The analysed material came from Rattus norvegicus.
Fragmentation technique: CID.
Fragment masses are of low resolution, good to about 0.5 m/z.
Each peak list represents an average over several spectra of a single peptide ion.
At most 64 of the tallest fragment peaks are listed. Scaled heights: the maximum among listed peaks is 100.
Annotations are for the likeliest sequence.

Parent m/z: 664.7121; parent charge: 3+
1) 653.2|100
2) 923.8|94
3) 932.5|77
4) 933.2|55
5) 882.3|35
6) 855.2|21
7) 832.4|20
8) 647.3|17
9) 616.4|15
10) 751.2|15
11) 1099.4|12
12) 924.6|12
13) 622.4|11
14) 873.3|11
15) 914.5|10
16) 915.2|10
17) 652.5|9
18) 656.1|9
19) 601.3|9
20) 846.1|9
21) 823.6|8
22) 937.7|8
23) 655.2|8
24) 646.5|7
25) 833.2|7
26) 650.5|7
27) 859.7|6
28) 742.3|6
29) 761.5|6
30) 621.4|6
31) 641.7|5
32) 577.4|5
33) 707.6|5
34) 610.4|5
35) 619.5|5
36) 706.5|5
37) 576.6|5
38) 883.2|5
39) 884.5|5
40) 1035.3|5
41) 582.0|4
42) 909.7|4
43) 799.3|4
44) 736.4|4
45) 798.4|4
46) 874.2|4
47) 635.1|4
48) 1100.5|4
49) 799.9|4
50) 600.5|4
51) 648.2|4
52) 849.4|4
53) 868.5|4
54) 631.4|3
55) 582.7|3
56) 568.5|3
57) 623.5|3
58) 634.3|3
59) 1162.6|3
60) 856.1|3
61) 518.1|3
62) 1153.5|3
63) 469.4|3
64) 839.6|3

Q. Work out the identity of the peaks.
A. y9²⁺ = 577.4 | y15³⁺ = 622.4 | y11²⁺ = 707.6 | y12²⁺ = 751.2 | b13²⁺ = 798.4 | y13-H2O²⁺ = 823.6 | y13²⁺ = 832.4 | b7 = 839.6 | b14-H2O²⁺ = 846.1 | b14²⁺ = 855.2 | y14²⁺ = 882.3 | b15-H2O²⁺ = 914.5 | b15²⁺ = 923.8 | y15²⁺ = 932.5

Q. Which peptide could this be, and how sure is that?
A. KTVYSFLPWRGFIIHK (confidence 99%)

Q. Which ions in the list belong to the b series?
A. b7, b13, b14 and b15.

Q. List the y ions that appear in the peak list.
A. y9, y11, y12, y13, y14 and y15.

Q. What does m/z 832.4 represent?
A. The identity of the m/z 832.4 peak is y13²⁺: the last 13 residues (YSFLPWRGFIIHK), charge 2+.